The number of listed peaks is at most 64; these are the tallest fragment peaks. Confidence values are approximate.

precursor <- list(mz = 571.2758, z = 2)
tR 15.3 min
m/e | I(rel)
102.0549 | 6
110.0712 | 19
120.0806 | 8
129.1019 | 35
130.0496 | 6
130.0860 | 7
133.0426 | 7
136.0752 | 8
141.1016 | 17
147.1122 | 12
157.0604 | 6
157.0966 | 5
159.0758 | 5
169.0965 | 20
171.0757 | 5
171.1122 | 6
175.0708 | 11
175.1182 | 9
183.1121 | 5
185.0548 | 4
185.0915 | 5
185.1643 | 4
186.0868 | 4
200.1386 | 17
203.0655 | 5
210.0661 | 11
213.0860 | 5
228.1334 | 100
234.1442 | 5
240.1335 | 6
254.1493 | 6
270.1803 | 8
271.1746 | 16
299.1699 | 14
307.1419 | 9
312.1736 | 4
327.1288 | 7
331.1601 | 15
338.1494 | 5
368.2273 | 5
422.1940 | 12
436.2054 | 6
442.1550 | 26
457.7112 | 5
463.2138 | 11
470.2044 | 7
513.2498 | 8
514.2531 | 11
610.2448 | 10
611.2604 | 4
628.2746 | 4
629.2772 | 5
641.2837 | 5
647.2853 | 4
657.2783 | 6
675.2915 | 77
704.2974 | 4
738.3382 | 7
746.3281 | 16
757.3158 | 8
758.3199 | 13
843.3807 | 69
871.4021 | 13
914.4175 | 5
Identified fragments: 234.1442: y2 +KS, 463.2138: y4 +ND, 675.2915: y6 +PD, 338.1494: y6++, 746.3281: y7 +A, 843.3807: y8 +P, 422.1940: y8++, 914.4175: y9 +A, 457.7112: y9++, 514.2531: y10++ +L, 228.1334: b3 +GGL, 299.1699: b4 +A, 331.1601: y3-H2O, 657.2783: y6-H2O, 200.1386: a3, 271.1746: a4, 141.1016: int(AP-CO), 169.0965: int(AP), 171.1122: int(GL), 185.0915: int(PD-CO), 213.0860: int(PD), 240.1335: int(APA), 327.1288: int(PDN), 442.1550: int(PDND), 610.2448: int(PAPDND)
Possible sequences:
1. GGLAPAPDNDKS (99%)
Formula: C47H76N14O19
Monoisotopic mass: 1140.5411 Da
Mass error: -3.6 ppm
Share of listed intensity explained: 62%
Cleavages seen: 7 of 11
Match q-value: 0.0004
Measured neutral mass: 1140.537 Da
Stretches of unproven order: P7-D8, N9-D10, K11-S12

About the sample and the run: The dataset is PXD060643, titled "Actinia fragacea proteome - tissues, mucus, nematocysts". The sample was obtained from Actinia fragacea. Experimental condition: extract: SDT buffer protein extract, trypsin digest. Cleaved with trypsin. Spectra were recorded on Q Exactive HF using HCD fragmentation.